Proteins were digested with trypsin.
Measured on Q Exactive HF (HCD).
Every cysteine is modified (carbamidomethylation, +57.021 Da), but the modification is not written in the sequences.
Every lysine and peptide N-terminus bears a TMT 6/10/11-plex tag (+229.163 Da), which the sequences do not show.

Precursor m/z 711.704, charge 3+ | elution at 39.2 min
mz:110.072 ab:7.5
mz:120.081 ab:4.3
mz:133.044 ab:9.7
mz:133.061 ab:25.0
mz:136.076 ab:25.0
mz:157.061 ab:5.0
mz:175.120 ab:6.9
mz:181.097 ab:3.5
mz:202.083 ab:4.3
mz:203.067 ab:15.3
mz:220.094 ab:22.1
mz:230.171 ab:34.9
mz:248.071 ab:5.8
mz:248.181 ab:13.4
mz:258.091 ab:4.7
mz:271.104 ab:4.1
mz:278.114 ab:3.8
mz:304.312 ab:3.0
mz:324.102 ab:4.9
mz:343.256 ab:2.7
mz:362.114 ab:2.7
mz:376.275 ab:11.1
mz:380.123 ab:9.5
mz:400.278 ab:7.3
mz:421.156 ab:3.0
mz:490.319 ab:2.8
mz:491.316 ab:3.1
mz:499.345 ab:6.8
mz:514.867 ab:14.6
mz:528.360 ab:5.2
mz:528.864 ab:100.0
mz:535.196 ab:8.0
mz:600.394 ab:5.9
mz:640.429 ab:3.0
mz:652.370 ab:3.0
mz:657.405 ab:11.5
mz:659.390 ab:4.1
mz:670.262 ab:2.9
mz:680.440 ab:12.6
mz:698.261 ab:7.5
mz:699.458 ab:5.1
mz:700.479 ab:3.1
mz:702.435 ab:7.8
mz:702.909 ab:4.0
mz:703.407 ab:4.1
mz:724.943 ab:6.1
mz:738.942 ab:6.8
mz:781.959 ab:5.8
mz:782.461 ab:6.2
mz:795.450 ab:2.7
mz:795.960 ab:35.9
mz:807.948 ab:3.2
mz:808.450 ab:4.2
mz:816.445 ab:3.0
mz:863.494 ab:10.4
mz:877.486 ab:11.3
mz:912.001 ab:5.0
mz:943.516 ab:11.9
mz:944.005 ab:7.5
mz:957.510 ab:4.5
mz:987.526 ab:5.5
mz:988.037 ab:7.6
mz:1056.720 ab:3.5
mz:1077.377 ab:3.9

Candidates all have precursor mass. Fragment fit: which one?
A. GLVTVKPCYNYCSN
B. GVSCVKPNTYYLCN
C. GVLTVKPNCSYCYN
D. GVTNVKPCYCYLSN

Option A: GLVTVKPCYNYCSN. b and y ions matched in the spectrum: 15 for A, 1 for B, 7 for C and 3 for D.

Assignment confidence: 99%
Identified fragments:
- 133.061: y1+
- 220.094: y2+
- 380.123: y3+
- 1077.377: y8+
- 400.278: b2+
- 499.345: b3+
- 600.394: b4+
- 699.458: b5+
- 1056.720: b6+
- 528.864: b6++
- 657.405: b8++
- 738.942: b9++
- 795.960: b10++
- 877.486: b11++
- 957.510: b12++
- 202.083: y2-H2O+
- 203.067: y2-NH3+
- 362.114: y3-H2O+
- 248.071: internal-CS
- 258.091: internal-PC
- 278.114: internal-YN
- 324.102: internal-CY
- 421.156: internal-PCY
- 535.196: internal-PCYN
- 698.261: internal-PCYNY
- 133.044: imm(C(cam))
- 136.076: imm(Y)
- 230.171: intact tag